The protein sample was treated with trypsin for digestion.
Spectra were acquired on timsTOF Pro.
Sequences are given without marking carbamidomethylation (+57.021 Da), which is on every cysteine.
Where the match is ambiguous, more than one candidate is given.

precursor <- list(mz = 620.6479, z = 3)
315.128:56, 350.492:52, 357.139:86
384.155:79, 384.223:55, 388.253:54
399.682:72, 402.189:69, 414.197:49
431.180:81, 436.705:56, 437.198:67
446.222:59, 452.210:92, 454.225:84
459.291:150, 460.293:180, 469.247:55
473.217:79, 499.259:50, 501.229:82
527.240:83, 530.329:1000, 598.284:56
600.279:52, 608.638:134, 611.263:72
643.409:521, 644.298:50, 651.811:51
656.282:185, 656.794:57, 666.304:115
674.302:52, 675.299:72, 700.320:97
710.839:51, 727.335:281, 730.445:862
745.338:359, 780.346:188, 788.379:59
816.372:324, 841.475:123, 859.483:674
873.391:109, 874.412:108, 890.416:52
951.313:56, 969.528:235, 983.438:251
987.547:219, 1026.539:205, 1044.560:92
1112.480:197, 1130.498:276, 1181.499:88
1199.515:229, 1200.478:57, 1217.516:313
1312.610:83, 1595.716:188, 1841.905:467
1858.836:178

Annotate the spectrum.
y3 at 388.253, y4 at 459.291, y5 at 530.329, y6 at 643.409, y7 at 730.445, y8 at 859.483, y9 at 987.547, y10 at 1044.560, b6 at 674.302, b7 at 745.338, b8 at 816.372, b9 at 873.391, b9++ at 437.198, b10++ at 501.229, b11 at 1130.498, b12 at 1217.516, y8-H2O at 841.475, y9-H2O at 969.528, y10-H2O at 1026.539, b5-H2O at 527.240, b6-H2O at 656.282, b7-H2O at 727.335, b8-H2O++ at 399.682, b10-H2O at 983.438, b11-H2O at 1112.480, b12-H2O at 1199.515, b12-NH3 at 1200.478, b13-H2O at 1312.610, b13-H2O++ at 656.794, a8 at 788.379, int. GQE at 315.128, int. IAAQ at 384.223

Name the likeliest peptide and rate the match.
EGKTEEAAGQESIAAQLK [confident, 99%]

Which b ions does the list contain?
b6, b7, b8, b9, b10, b11 and b12.

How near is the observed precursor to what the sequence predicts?
We calculate m/z 620.6497, so the error is -2.9 ppm.

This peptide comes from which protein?
Anion transporter (Amuc_0859, B2UQF7), residues 155 to 172.

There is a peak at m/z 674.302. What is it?
Assignment for m/z 674.302: b6, i.e. the first 6 residues (EGKTEE), charge 1+.